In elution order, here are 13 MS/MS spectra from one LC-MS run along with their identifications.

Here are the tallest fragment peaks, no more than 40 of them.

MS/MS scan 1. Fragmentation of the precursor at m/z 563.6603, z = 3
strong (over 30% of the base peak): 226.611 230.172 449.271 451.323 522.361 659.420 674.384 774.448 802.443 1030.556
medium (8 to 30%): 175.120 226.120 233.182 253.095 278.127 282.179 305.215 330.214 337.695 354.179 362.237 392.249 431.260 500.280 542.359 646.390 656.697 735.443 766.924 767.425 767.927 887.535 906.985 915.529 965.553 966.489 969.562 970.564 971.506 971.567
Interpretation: (+304.21)-GSPQQIDHAK(+304.21)
Posterior probability: 99%
Alternatives: none close
Elemental formula: C61[13C]14H123N17[15N]4O22
Calculated monoisotopic mass: 1687.9503 Da
Precursor error: +5.2 ppm
Peak assignments: 226.120 -> internal-PQ, 253.095 -> internal-DH, 305.215 -> whole tag, 330.214 -> y3^2+, 354.179 -> internal-PQQ, 362.237 -> b1, 431.260 -> b2-18, 449.271 -> b2, 451.323 -> y1, 522.361 -> y2, 646.390 -> a4, 659.420 -> y3, 674.384 -> b4, 774.448 -> y4, 802.443 -> b5, 887.535 -> y5, 915.529 -> b6, 1030.556 -> b7

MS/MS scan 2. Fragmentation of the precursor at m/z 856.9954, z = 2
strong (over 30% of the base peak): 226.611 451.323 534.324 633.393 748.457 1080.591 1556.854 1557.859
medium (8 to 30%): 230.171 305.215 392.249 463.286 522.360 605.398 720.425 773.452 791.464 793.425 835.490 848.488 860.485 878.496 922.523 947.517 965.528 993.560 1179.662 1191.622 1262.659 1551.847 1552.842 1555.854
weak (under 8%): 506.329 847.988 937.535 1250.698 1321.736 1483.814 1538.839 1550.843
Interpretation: (+304.21)-SAAVSASSPEAK(+304.21)
Posterior probability: 99%
Alternatives: none close
Elemental formula: C61[13C]14H127N15[15N]4O25
Calculated monoisotopic mass: 1711.9602 Da
Precursor error: +9.4 ppm
Peak assignments: 305.215 -> whole tag, 392.249 -> b1, 451.323 -> y1, 463.286 -> b2, 506.329 -> a3, 522.360 -> y2, 534.324 -> b3, 605.398 -> a4, 633.393 -> b4, 720.425 -> b5, 748.457 -> y4, 773.452 -> b6-18, 791.464 -> b6, 835.490 -> y5, 847.988 -> parent-18^2+, 848.488 -> parent-18^2+ isotope, 860.485 -> b7-18, 878.496 -> b7, 922.523 -> y6, 937.535 -> a8, 947.517 -> b8-18, 965.528 -> b8, 993.560 -> y7, 1080.591 -> y8, 1179.662 -> y9, 1191.622 -> b10, 1250.698 -> y10, 1262.659 -> b11, 1321.736 -> y11

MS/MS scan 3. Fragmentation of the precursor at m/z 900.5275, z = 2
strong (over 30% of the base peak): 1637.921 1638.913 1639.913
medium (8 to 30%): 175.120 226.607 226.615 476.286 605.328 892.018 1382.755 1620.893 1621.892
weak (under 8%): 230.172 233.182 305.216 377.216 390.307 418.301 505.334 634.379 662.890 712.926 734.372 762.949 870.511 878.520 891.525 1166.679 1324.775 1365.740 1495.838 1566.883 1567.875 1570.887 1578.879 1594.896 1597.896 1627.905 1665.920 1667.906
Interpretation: (+304.21)-ISEK(+304.21)EEVTTR
Posterior probability: 99%
Alternatives: none close
Elemental formula: C65[13C]14H136N16[15N]4O26
Calculated monoisotopic mass: 1799.0286 Da
Precursor error: +6.6 ppm
Peak assignments: 175.120 -> y1, 305.216 -> whole tag, 377.216 -> y3, 390.307 -> a1, 418.301 -> b1, 476.286 -> y4, 505.334 -> b2, 605.328 -> y5, 634.379 -> b3, 662.890 -> b6^2+, 734.372 -> y6, 762.949 -> b8^2+, 891.525 -> parent-18^2+, 892.018 -> parent-17^2+, 1166.679 -> y7, 1324.775 -> b6, 1365.740 -> y9-17, 1382.755 -> y9

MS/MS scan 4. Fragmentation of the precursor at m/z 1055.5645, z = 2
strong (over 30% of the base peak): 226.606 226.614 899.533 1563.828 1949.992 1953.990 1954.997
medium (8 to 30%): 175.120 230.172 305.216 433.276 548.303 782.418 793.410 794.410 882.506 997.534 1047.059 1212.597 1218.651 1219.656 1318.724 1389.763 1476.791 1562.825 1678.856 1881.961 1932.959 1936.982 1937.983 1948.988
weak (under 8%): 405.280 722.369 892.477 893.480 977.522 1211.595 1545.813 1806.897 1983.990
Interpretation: (+304.21)-QDSSAVGFDYK(+304.21)ER
Posterior probability: 99%
Alternatives: none close
Elemental formula: C80[13C]14H146N20[15N]4O30
Calculated monoisotopic mass: 2109.0988 Da
Precursor error: +7.4 ppm
Peak assignments: 175.120 -> y1, 305.216 -> whole tag, 405.280 -> a1, 433.276 -> b1, 548.303 -> b2, 722.369 -> b4, 793.410 -> b5, 882.506 -> y4-17, 892.477 -> b6, 899.533 -> y4, 997.534 -> y5-17, 1047.059 -> parent-17^2+, 1211.595 -> b9, 1218.651 -> y7, 1219.656 -> y7 isotope, 1562.825 -> y11

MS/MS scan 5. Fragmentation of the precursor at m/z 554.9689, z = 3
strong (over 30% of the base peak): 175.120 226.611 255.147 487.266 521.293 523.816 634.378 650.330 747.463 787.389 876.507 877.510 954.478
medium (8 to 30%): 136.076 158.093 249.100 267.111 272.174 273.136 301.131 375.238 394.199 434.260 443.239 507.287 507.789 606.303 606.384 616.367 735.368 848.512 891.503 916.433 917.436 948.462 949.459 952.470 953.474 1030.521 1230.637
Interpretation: (+304.21)-ESLLEHYGGTPR
Posterior probability: 99%
Alternatives: none close
Elemental formula: C67[13C]7H116N18[15N]2O23
Calculated monoisotopic mass: 1661.8698 Da
Precursor error: +9.1 ppm
Peak assignments: 136.076 -> immonium Y, 158.093 -> y1-17, 175.120 -> y1, 249.100 -> internal-EH-18, 255.147 -> y2-17, 267.111 -> internal-EH, 272.174 -> y2, 273.136 -> internal-HY-28, 301.131 -> internal-HY, 394.199 -> y7^2+, 434.260 -> b1, 487.266 -> y5, 507.287 -> b6^2+, 507.789 -> b6^2+ isotope, 521.293 -> b2, 606.384 -> a3, 616.367 -> b3-18, 634.378 -> b3, 650.330 -> y6, 747.463 -> b4, 787.389 -> y7, 848.512 -> a5, 876.507 -> b5, 877.510 -> b5 isotope, 916.433 -> y8

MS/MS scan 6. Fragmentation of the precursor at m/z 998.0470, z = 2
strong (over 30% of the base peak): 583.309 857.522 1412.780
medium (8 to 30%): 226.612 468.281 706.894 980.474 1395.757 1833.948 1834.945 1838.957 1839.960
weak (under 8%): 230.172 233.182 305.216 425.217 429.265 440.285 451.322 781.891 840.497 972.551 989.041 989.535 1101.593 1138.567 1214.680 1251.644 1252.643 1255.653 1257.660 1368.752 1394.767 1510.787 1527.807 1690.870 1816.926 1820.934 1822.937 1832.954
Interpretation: (+304.21)-YDPTIEDSYRK(+304.21)
Posterior probability: 99%
Alternatives: none close
Elemental formula: C77[13C]14H141N17[15N]4O28
Calculated monoisotopic mass: 1994.0606 Da
Precursor error: +9.4 ppm
Peak assignments: 305.216 -> whole tag, 440.285 -> a1, 451.322 -> y1, 468.281 -> b1, 583.309 -> b2, 706.894 -> y9^2+, 840.497 -> y4-17, 857.522 -> y4, 972.551 -> y5, 989.041 -> parent-18^2+, 989.535 -> parent-17^2+, 1101.593 -> y6, 1138.567 -> b7, 1214.680 -> y7, 1394.767 -> y9-18, 1395.757 -> y9-17, 1412.780 -> y9, 1510.787 -> y10-17, 1527.807 -> y10

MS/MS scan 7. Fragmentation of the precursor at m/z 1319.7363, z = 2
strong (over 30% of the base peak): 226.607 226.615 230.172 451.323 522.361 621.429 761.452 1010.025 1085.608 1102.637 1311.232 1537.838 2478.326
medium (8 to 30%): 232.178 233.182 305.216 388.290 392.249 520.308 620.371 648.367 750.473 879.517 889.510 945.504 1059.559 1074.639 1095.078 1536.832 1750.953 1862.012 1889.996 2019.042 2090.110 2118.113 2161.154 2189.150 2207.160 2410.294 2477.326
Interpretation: (+304.21)-SQGAIQGRPPYAASAEEVAK(+304.21)
Posterior probability: 99%
Alternatives: none close
Elemental formula: C103[13C]14H190N28[15N]4O36
Calculated monoisotopic mass: 2637.4372 Da
Precursor error: +7.9 ppm
Peak assignments: 305.216 -> whole tag, 392.249 -> b1, 451.323 -> y1, 520.308 -> b2, 522.361 -> y2, 620.371 -> a4, 621.429 -> y3, 648.367 -> b4, 750.473 -> y4, 761.452 -> b5, 879.517 -> y5, 889.510 -> b6, 1074.639 -> a8, 1085.608 -> b8-17, 1102.637 -> b8, 1311.232 -> parent-17^2+, 1536.832 -> y12, 1537.838 -> y12 isotope

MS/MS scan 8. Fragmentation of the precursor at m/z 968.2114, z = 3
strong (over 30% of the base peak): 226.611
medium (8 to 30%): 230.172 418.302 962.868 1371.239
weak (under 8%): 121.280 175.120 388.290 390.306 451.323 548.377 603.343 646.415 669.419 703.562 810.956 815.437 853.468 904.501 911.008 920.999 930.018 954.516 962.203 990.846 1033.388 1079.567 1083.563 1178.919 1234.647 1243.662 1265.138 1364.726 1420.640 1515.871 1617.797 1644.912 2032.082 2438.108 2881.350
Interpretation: (+304.21)-LVEVNGENVEK(+304.21)ETHQQVVSR
Posterior probability: 90%
Alternatives: none close
Elemental formula: C112[13C]14H210N32[15N]4O41
Calculated monoisotopic mass: 2901.5805 Da
Precursor error: +11.0 ppm
Peak assignments: 175.120 -> y1, 390.306 -> a1, 418.302 -> b1, 646.415 -> b3, 853.468 -> y7, 920.999 -> y13-17^2+, 954.516 -> y8, 962.203 -> parent-18^3+, 1079.567 -> y16^2+, 1083.563 -> y9, 1234.647 -> y19-17^2+, 1515.871 -> y10, 1644.912 -> y11

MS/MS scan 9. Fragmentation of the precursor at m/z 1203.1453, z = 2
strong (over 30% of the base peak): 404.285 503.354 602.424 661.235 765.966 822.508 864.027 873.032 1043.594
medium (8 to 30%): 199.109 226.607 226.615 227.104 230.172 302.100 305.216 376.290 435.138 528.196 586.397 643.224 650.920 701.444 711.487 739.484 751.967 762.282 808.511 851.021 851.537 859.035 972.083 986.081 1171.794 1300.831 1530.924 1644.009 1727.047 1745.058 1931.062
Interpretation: (+304.21)-VVVHK(+304.21)ETEITPEDGED
Posterior probability: 99%
Alternatives: none close
Elemental formula: C92[13C]14H171N21[15N]4O37
Calculated monoisotopic mass: 2404.2619 Da
Precursor error: +5.9 ppm
Peak assignments: 199.109 -> internal-TP, 227.104 -> internal-PE, 302.100 -> y3-18, 305.216 -> whole tag, 376.290 -> a1, 404.285 -> b1, 435.138 -> y4, 503.354 -> b2, 528.196 -> internal-PEDGE, 602.424 -> b3, 643.224 -> y6-18, 661.235 -> y6, 711.487 -> a4, 739.484 -> b4, 762.282 -> y7, 765.966 -> b8^2+, 822.508 -> b9^2+, 864.027 -> b10-18^2+, 873.032 -> b10^2+, 986.081 -> b12^2+, 1043.594 -> b13^2+, 1171.794 -> b5, 1300.831 -> b6, 1530.924 -> b8, 1644.009 -> b9, 1727.047 -> b10-18, 1745.058 -> b10

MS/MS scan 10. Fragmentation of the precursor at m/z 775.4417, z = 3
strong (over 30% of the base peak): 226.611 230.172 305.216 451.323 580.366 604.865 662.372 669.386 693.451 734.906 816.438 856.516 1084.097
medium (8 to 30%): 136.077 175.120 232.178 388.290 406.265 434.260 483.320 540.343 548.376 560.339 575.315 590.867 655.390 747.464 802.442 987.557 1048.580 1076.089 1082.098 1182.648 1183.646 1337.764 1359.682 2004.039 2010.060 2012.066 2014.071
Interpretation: (+304.21)-EK(+304.21)VNEEMYIEK(+304.21)
Posterior probability: 99%
Alternatives: none close
Elemental formula: C85[13C]21H173N17[15N]6O31S
Calculated monoisotopic mass: 2323.2915 Da
Precursor error: +5.1 ppm
Peak assignments: 136.077 -> immonium Y, 305.216 -> whole tag, 406.265 -> a1, 434.260 -> b1, 451.323 -> y1, 483.320 -> b3^2+, 540.343 -> b4^2+, 580.366 -> y2, 604.865 -> b5^2+, 669.386 -> b6^2+, 693.451 -> y3, 734.906 -> b7^2+, 816.438 -> b8^2+, 856.516 -> y4, 987.557 -> y5, 1337.764 -> b6, 1359.682 -> y8

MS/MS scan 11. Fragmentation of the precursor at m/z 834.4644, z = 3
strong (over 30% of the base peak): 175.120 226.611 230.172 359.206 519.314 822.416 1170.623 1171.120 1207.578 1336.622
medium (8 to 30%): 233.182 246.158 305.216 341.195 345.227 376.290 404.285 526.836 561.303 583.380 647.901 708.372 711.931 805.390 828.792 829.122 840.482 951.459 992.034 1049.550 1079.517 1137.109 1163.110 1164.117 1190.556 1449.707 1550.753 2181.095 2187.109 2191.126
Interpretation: (+304.21)-VDK(+304.21)TLEQQENFSEVAR
Posterior probability: 99%
Alternatives: none close
Elemental formula: C96[13C]14H179N25[15N]4O36
Calculated monoisotopic mass: 2500.3419 Da
Precursor error: +11.8 ppm
Peak assignments: 175.120 -> y1, 246.158 -> y2, 305.216 -> whole tag, 345.227 -> y3, 376.290 -> a1, 404.285 -> b1, 519.314 -> b2, 526.836 -> b4^2+, 561.303 -> y5, 583.380 -> b5^2+, 647.901 -> b6^2+, 708.372 -> y6, 711.931 -> b7^2+, 805.390 -> y7-17, 822.416 -> y7, 828.792 -> parent-17^3+, 829.122 -> parent-17^3+ isotope, 840.482 -> b9^2+, 951.459 -> y8, 992.034 -> y14^2+, 1049.550 -> y15^2+, 1079.517 -> y9, 1190.556 -> y10-17, 1207.578 -> y10, 1336.622 -> y11, 1449.707 -> y12, 1550.753 -> y13

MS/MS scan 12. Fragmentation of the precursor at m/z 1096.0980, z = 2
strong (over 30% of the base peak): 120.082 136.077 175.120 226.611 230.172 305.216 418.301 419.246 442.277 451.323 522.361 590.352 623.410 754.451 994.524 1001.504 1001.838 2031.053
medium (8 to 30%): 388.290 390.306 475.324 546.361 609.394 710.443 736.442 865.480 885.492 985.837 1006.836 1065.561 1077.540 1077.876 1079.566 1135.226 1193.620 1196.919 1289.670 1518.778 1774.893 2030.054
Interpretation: (+304.21)-LQQTQAQVEEVVDIMR
Posterior probability: 90%
Alternatives: none close
Elemental formula: C87[13C]7H160N24[15N]2O31S
Calculated monoisotopic mass: 2190.1639 Da
Precursor error: +8.0 ppm
Peak assignments: 175.120 -> y1, 305.216 -> whole tag, 390.306 -> a1, 418.301 -> b1, 419.246 -> y3, 546.361 -> b2

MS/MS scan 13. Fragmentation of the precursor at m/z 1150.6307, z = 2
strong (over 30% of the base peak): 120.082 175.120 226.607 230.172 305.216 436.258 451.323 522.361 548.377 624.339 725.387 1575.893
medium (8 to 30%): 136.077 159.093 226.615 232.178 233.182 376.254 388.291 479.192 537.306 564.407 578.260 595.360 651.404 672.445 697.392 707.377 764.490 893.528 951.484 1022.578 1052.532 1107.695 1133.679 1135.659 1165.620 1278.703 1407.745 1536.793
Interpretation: (+304.21)-MTSTPETLLEEIEAK(+304.21)
Posterior probability: 90%
Alternatives: none close
Elemental formula: C88[13C]14H172N18[15N]4O34S
Calculated monoisotopic mass: 2299.2478 Da
Precursor error: -0.4 ppm
Peak assignments: 305.216 -> whole tag, 436.258 -> b1, 451.323 -> y1, 522.361 -> y2, 537.306 -> b2, 624.339 -> b3, 651.404 -> y3, 697.392 -> a4, 707.377 -> b4-18, 725.387 -> b4, 764.490 -> y4, 893.528 -> y5, 951.484 -> b6, 1022.578 -> y6, 1052.532 -> b7, 1135.659 -> y7, 1165.620 -> b8, 1278.703 -> b9, 1407.745 -> b10, 1536.793 -> b11, 1575.893 -> y11

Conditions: This sample is of Mus musculus origin. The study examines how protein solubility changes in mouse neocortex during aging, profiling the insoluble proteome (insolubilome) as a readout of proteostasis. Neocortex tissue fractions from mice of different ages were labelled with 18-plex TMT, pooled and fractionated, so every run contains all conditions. Experimental condition: run type: fraction series; material: neocortex; fraction: basic pH fraction 64. The sample was digested using trypsin. Which instrument and fragmentation? Orbitrap Exploris 480 and HCD.